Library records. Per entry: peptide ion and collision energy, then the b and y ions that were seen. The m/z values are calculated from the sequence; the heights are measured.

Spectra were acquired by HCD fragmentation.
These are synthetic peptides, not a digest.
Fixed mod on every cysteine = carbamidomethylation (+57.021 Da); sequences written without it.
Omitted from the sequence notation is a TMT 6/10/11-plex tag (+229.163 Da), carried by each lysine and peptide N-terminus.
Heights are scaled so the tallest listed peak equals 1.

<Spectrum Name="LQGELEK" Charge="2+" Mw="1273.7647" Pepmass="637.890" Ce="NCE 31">
<mz>343.254 376.276 471.313 505.318 528.334 618.402 657.377 770.461 804.466 899.504 932.525</mz>
<abundance>0.93 0.51 0.60 0.30 0.10 0.41 0.47 0.11 0.65 0.38 1.00</abundance>
<ion>"b1" "y1" "b2" "y2" "b3" "y3" "b4" "b5" "y5" "b6" "y6"</ion>
</Spectrum>

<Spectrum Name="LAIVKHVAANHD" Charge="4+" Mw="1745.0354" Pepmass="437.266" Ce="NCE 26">
<mz>134.045 271.104 313.648 343.254 374.207 374.258 382.178 385.147 407.281 414.291 430.960 454.639 456.184 492.355 492.654 527.221 527.375 538.340 560.807 560.884 626.289 626.444 738.477 763.348</mz>
<abundance>0.04 0.10 0.07 0.03 0.02 0.52 0.12 0.03 0.34 0.07 0.16 0.12 0.09 1.00 0.42 0.49 0.15 0.06 0.04 0.46 0.11 0.03 0.03 0.03</abundance>
<ion>"y1" "y2" "y6^2+" "b1" "y8^3+" "b6^3+" "y7^2+" "y3" "b7^3+" "b2" "b8^3+" "b9^3+" "y4" "b5^2+" "b10^3+" "y5" "b3" "b11^3+" "y8^2+" "b6^2+" "y6" "b4" "b10^2+" "y7"</ion>
</Spectrum>

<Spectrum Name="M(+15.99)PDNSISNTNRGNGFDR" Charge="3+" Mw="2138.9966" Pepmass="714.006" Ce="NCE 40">
<mz>175.119 290.146 377.206 411.204 437.214 468.226 494.236 518.750 575.771 589.285 608.279 619.287 665.300 675.829 703.328 719.345 776.367 790.360 833.880 852.402 882.406 903.444 935.444</mz>
<abundance>1.00 0.05 0.12 0.02 0.02 0.05 0.09 0.02 0.03 0.05 0.05 0.04 0.24 0.06 0.09 0.05 0.55 0.08 0.05 0.03 0.44 0.04 0.02</abundance>
<ion>"y1" "y2" "b1" "y7^2+" "y3" "y8^2+" "y4" "y9^2+" "y10^2+" "b3" "y5" "y11^2+" "y6" "y12^2+" "b4" "y13^2+" "y14^2+" "b5" "y15^2+" "b14^2+" "y16^2+" "b6" "y8"</ion>
</Spectrum>

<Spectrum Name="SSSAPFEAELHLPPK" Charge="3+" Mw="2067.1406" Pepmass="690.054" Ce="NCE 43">
<mz>237.168 285.694 317.202 376.276 404.234 473.328 491.266 562.303 570.381 659.356 683.465 806.425 935.467 1006.504 1135.547 1248.631</mz>
<abundance>0.02 0.04 0.06 1.00 0.06 0.64 0.15 0.76 0.73 0.03 0.10 0.16 0.19 0.15 0.31 0.10</abundance>
<ion>"y2^2+" "y3^2+" "b1" "y1" "b2" "y2" "b3" "b4" "y3" "b5" "y4" "b6" "b7" "b8" "b9" "b10"</ion>
</Spectrum>

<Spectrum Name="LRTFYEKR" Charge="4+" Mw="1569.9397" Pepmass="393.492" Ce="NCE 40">
<mz>175.119 250.181 266.692 300.705 331.213 343.254 374.239 412.745 455.771 486.279 520.292 536.803 614.854 747.471 1039.577</mz>
<abundance>1.00 0.21 0.69 0.12 0.14 0.29 0.20 0.40 0.11 0.30 0.17 0.14 0.02 0.02 0.02</abundance>
<ion>"y1" "b2^2+" "y2^2+" "b3^2+" "y3^2+" "b1" "b4^2+" "y4^2+" "b5^2+" "y5^2+" "b6^2+" "y6^2+" "y7^2+" "b4" "b6"</ion>
</Spectrum>

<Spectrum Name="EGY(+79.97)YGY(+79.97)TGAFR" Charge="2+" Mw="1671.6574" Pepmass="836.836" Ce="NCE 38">
<mz>175.119 322.187 359.213 393.224 416.234 450.246 551.294 659.264 794.323 822.327 851.345 879.349 1014.408 1122.378 1257.438 1280.448 1314.459 1351.485</mz>
<abundance>1.00 0.38 0.69 0.25 0.28 0.38 0.29 0.32 0.20 0.21 0.18 0.39 0.22 0.11 0.03 0.07 0.14 0.07</abundance>
<ion>"y1" "y2" "b1" "y3" "b2" "y4" "y5" "b3" "y6" "b4" "y7" "b5" "y8" "b6" "y9" "b8" "y10" "b9"</ion>
</Spectrum>

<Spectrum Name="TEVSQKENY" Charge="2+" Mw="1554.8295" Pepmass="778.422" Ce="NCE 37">
<mz>331.218 460.260 559.329 566.342 630.864 646.361 687.885 774.419 782.425 910.483 997.515 1096.584 1225.626</mz>
<abundance>0.34 1.00 0.46 0.15 0.33 0.26 0.15 0.32 0.34 0.11 0.43 0.24 0.29</abundance>
<ion>"b1" "b2" "b3" "b6^2+" "b7^2+" "b4" "b8^2+" "b5" "y4" "y5" "y6" "y7" "y8"</ion>
</Spectrum>

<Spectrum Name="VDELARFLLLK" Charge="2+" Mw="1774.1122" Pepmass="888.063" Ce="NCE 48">
<mz>329.239 376.276 444.266 457.269 489.360 530.803 573.308 587.345 601.913 602.444 643.887 666.434 686.392 715.528 757.429 862.596 913.530 1060.599 1202.819 1286.767 1331.861 1399.851</mz>
<abundance>0.36 0.53 1.00 0.05 0.27 0.01 0.70 0.02 0.03 0.14 0.01 0.06 0.36 0.05 0.22 0.06 0.06 0.01 0.02 0.02 0.03 0.01</abundance>
<ion>"b1" "y1" "b2" "b6^2+" "y2" "b7^2+" "b3" "b8^2+" "y8^2+" "y3" "b9^2+" "y9^2+" "b4" "y4" "b5" "y5" "b6" "b7" "y8" "b9" "y9" "b10"</ion>
</Spectrum>

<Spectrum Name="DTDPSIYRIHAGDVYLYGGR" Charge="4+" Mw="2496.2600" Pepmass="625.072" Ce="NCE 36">
<mz>175.119 226.616 232.140 289.162 345.197 446.245 452.225 476.588 500.267 519.274 557.616 561.272 565.309 589.306 590.639 644.993 645.848 646.339 658.325 714.378 728.373 745.357 749.896 778.407 820.421 827.441 835.920 858.441 876.963 885.455 920.479 942.468 966.986 969.005 999.489 1023.528 1070.526</mz>
<abundance>0.11 0.02 0.02 0.25 0.05 0.04 0.79 0.07 0.04 0.05 0.73 1.00 0.59 0.15 0.05 0.02 0.17 0.13 0.01 0.18 0.46 0.11 0.03 0.03 0.08 0.15 0.94 0.03 0.07 0.25 0.10 0.04 0.13 0.02 0.09 0.02 0.04</abundance>
<ion>"y1" "y4^2+" "y2" "y3" "b1" "b2" "y4" "b10^3+" "b11^3+" "b12^3+" "b13^3+" "b3" "y5" "b8^2+" "b14^3+" "b15^3+" "b9^2+" "y17^3+" "b4" "b10^2+" "y6" "b5" "b11^2+" "b12^2+" "y14^2+" "y7" "b13^2+" "b6" "y15^2+" "b14^2+" "y16^2+" "y8" "b15^2+" "y17^2+" "y9" "b16^2+" "y10"</ion>
</Spectrum>

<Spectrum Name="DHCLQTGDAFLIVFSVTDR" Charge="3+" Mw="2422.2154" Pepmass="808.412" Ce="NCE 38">
<mz>175.119 241.632 290.146 321.647 345.197 378.189 391.194 442.218 482.256 490.262 492.742 521.253 577.294 578.766 614.285 642.287 687.819 724.362 755.371 823.431 883.429 936.515 984.477 1049.599 1156.525 1196.667 1227.562 1267.704 1374.631 1382.731 1439.753 1540.801</mz>
<abundance>0.54 0.04 0.04 0.47 0.17 0.21 0.05 0.42 0.38 0.06 0.10 0.06 0.18 1.00 0.55 0.39 0.06 0.35 0.35 0.46 0.18 0.40 0.03 0.22 0.11 0.11 0.06 0.07 0.04 0.02 0.04 0.03</abundance>
<ion>"y1" "b2^2+" "y2" "b3^2+" "b1" "b4^2+" "y3" "b5^2+" "b2" "y4" "b6^2+" "b7^2+" "y5" "b8^2+" "b9^2+" "b3" "b10^2+" "y6" "b4" "y7" "b5" "y8" "b6" "y9" "b8" "y10" "b9" "y11" "b10" "y12" "y13" "y14"</ion>
</Spectrum>